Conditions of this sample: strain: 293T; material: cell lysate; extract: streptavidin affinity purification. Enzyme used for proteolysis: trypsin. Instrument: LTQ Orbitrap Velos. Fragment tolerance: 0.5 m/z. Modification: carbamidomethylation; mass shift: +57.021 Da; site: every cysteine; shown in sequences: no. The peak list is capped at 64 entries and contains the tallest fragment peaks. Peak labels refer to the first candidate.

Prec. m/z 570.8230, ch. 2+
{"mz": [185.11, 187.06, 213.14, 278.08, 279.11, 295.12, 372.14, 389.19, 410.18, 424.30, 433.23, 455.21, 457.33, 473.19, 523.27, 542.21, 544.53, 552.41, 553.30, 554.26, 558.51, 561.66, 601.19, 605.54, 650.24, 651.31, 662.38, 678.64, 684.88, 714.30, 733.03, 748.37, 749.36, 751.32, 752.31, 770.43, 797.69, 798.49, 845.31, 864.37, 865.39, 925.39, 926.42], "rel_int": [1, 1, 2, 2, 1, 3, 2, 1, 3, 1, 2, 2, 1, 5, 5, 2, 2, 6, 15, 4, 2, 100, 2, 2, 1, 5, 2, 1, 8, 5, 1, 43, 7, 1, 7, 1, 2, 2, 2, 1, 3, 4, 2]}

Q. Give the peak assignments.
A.
372.14,b_3-NH3
410.18,y_3
473.19,b_4-NH3
523.27,y_4
561.66,p-H2O 2+
601.19,b_5-NH3
651.31,y_5
714.30,b_6-NH3
752.31,y_6
845.31,b_7-NH3
865.39,y_7

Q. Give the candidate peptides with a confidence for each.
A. QFLTQLMQK(+4.03) [confident, 99%]

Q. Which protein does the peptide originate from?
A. Splicing factor 3A subunit 1 (SF3A1, Q15459), residues 180 to 188.

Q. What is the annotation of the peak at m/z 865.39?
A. The ion observed at m/z 865.39 is y_7. It represents the last 7 residues (LTQLMQK), charge 1+.

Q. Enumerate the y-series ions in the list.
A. y3, y4, y5, y6 and y7.

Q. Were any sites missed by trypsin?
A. No.